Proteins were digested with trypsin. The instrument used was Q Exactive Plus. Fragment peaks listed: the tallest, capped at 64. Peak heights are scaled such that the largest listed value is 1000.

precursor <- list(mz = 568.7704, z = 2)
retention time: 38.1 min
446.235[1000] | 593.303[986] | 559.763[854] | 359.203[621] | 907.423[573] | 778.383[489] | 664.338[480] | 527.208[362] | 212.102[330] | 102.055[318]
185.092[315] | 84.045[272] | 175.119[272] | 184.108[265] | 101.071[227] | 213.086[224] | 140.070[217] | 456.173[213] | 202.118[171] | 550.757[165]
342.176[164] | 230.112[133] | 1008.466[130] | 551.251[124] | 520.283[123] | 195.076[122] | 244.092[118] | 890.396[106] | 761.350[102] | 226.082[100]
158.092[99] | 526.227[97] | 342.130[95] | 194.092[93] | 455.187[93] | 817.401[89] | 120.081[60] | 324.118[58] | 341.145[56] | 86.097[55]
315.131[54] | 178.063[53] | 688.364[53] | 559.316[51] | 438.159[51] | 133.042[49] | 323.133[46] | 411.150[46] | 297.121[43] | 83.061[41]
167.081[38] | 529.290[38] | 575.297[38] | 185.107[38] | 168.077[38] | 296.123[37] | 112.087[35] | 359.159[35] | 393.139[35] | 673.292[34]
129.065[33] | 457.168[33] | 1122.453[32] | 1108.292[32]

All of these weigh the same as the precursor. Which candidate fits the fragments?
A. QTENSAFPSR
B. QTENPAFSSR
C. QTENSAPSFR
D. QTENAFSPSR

D
Matched b and y fragment ions: 8 for A, 7 for B, 7 for C and 10 for D.

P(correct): 99%
Assigned peaks:
175.119	y1 +R
359.203	y3 +PS
446.235	y4 +S
593.303	y5 +F
664.338	y6 +A
778.383	y7 +N
907.423	y8 +E
1008.466	y9 +T
230.112	b2 +QT
359.159	b3 +E
158.092	y1-NH3
342.176	y3-NH3
575.297	y5-H2O
761.350	y7-NH3
890.396	y8-NH3
212.102	b2-H2O
213.086	b2-NH3
341.145	b3-H2O
342.130	b3-NH3
455.187	b4-H2O
456.173	b4-NH3
526.227	b5-H2O
527.208	b5-NH3
673.292	b6-H2O
101.071	a1
202.118	a2
559.763	precursor-H2O++
167.081	int. SP-H2O
185.092	int. SP
226.082	int. EN-H2O
244.092	int. EN
297.121	int. ENA-H2O
315.131	int. ENA
84.045	imm(E-H2O)
102.055	imm(E)
112.087	imm(R-NH3)
120.081	imm(F)